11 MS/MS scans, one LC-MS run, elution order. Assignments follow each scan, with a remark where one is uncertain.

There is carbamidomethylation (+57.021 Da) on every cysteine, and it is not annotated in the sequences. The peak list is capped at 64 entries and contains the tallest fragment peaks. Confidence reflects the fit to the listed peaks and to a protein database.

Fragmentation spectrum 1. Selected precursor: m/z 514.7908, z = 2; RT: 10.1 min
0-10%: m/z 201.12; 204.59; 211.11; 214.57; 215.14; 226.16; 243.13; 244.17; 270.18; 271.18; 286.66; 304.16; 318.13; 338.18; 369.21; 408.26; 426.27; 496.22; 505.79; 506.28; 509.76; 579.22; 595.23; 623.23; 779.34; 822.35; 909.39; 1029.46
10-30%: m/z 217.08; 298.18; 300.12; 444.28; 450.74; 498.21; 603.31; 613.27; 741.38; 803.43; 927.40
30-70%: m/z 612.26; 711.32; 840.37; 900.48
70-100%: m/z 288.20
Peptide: KPK(+72.02)AEDLR
How sure: 0.90
Molecular formula: C44H77N13O15
Calculated mass: 1027.5662 Da
Matched intensity: 40%
Residues the ladder does not order: A4-D6, L7-R8
Annotation: b2 (226.16), y2-NH3 (271.18), y2 (288.20), PK(+72.02)A internal (369.21), b3-H2O (408.26), b3 (426.27), y7++ (450.74), parent-H2O++ (505.79), parent-NH3++ (506.28), y5 (603.31), b6 (741.38), y6 (803.43), y7 (900.48)

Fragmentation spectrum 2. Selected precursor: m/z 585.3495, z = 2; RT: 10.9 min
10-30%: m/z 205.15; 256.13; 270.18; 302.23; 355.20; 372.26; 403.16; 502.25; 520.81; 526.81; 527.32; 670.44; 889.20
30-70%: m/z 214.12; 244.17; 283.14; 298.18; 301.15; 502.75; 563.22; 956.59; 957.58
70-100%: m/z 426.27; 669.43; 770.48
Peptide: VNSVTPK(+72.02)KPK
How sure: 0.85
Molecular formula: C52H92N14O16
Calculated mass: 1168.6816 Da
Matched intensity: 68%
Residues the ladder does not order: V1-N2, P6-K7, P9-K10
Annotation: b2 (214.12), y2 (244.17), PK(+72.02)-CO internal (270.18), b3-H2O (283.14), PK(+72.02) internal (298.18), b3 (301.15), y3 (372.26), y7-H2O++ (426.27), y9-H2O++ (526.81), y5 (669.43), y6 (770.48), y8 (956.59)

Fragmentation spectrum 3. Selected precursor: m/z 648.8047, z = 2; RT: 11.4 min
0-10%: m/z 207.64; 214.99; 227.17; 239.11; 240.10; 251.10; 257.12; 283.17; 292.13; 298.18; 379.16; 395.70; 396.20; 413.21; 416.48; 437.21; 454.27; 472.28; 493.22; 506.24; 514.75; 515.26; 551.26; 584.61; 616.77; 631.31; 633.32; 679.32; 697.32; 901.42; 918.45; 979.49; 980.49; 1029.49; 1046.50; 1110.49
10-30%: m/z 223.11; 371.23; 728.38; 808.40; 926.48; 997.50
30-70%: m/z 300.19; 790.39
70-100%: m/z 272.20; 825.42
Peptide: SYQQPK(+72.02)CTGR
How sure: 0.40
Annotation: a2 (223.11), b2 (251.10), b3 (379.16), y6++ (395.70), y4 (493.22), y8-H2O++ (514.75), y6 (790.39), y7-NH3 (901.42), y7 (918.45), y8-NH3 (1029.49), y8 (1046.50)

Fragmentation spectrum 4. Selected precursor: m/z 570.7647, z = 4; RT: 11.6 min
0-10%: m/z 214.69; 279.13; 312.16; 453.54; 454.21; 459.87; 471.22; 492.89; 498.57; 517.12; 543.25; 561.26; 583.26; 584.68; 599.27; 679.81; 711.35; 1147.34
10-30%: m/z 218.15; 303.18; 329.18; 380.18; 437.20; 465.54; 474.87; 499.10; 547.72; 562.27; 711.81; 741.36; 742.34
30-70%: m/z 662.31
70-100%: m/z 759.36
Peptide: K(+72.02)QVDSEHM(+15.99)HQNVPTEEQR
How sure: 0.40
Annotation: y2 (303.18), b2-NH3 (312.16), b2 (329.18), b6++ (380.18), b11+++ (474.87), y4-H2O (543.25), y4 (561.26), y5 (662.31), b11++ (711.81), y6-H2O (741.36), b6-NH3 (742.34), b6 (759.36)

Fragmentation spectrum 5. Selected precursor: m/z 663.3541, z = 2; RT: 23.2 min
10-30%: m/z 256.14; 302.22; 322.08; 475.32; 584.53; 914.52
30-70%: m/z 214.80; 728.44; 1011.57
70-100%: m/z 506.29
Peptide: AGGEPWGAK(+72.02)KPR
How sure: 0.20
Next best: AGGEPWGAKK(+72.02)PR, probability 0.20
Annotation for the first candidate: y8++ (506.29), y6 (728.44), y7 (914.52), y8 (1011.57)

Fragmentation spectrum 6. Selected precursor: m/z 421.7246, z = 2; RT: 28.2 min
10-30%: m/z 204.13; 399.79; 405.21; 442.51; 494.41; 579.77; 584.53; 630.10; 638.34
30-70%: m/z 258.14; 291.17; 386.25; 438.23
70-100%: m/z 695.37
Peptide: FGK(+72.02)FSGK
How sure: 0.90
Molecular formula: C40H59N9O11
Calculated mass: 841.4334 Da
Matched intensity: 61%
Residues the ladder does not order: G2-K3, G6-K7
Annotation: y2 (204.13), GK(+72.02) internal (258.14), y3 (291.17), b3 (405.21), y4 (438.23), y6 (695.37)

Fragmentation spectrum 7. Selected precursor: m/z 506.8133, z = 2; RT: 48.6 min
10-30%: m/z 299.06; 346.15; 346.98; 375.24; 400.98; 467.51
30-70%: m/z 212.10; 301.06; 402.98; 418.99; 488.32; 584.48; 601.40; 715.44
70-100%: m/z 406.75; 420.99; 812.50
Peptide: TVPNIIK(+72.02)R
How sure: 0.75
Annotation: PN internal (212.10), y2 (375.24), y6++ (406.75), y3 (488.32), y4 (601.40), y5 (715.44), y6 (812.50)

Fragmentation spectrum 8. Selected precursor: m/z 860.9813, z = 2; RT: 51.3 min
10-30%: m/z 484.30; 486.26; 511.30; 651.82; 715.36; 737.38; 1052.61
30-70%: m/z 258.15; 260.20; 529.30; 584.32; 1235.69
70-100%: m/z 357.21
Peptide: K(+72.02)GVEPSPSPIKPGDIK
How sure: 0.40
Annotation: b2 (258.15), y2 (260.20), b3 (357.21), b4 (486.26), y5-H2O (511.30), y5 (529.30), y12 (1235.69)

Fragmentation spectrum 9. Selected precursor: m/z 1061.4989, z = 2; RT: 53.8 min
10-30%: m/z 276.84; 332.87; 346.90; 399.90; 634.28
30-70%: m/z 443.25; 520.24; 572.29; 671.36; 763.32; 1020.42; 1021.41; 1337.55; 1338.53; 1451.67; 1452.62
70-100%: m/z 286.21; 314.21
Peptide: K(+72.02)LEEVLSTEGAEENGNSDK via the M+1 peak
How sure: 0.90
Molecular formula: C86H141N23O39
Calculated mass: 2119.9757 Da
Matched intensity: 73%
Residues the ladder does not order: K1-L2, S7-E9, G10-E12, G15-K19
Annotation: a2 (286.21), b2 (314.21), b3 (443.25), y5 (520.24), b4 (572.29), y6 (634.28), b5 (671.36), y7 (763.32), y10 (1020.42), y10 isotope (1021.41), y13 (1337.55)

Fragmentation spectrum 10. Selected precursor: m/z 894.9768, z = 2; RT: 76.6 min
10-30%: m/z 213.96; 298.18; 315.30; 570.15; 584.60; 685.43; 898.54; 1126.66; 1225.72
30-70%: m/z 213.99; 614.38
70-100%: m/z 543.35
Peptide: ISM(+15.99)SEVDLNVAAPK(+72.02)VK
How sure: 0.40
Annotation: y4 (543.35), y5 (614.38), y6 (685.43), y8 (898.54), y10 (1126.66), y11 (1225.72)

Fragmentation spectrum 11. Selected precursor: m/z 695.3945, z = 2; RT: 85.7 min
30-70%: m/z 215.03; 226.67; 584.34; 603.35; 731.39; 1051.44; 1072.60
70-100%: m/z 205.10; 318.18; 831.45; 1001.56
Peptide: GFIAGIDLK(+72.02)QQK
How sure: 0.40
Annotation: b2 (205.10), b3 (318.18), y10-H2O++ (584.34), y4 (603.35), y6 (831.45), y8 (1001.56), y9 (1072.60)

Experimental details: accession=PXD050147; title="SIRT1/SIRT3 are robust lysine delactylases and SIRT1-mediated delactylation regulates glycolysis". Sampled organism(s): Homo sapiens. The study asks whether the sirtuins SIRT1 and SIRT3 remove lysine lactylation (Kla) and which proteins they target. Proteins from wild-type, SIRT1 knockout and SIRT3 knockout HepG2 cells were digested, and lactylated or acetylated peptides were enriched with pan-specific antibodies and quantified. Sample details: strain: HepG2; material: cells; health: hepatoblastoma; genotype: wild type; extract: lysine lactylation peptide enrichment (pan anti-Kla). The peptides come from proteins digested with trypsin. MS2 spectra: HCD, acquired on Q Exactive HF.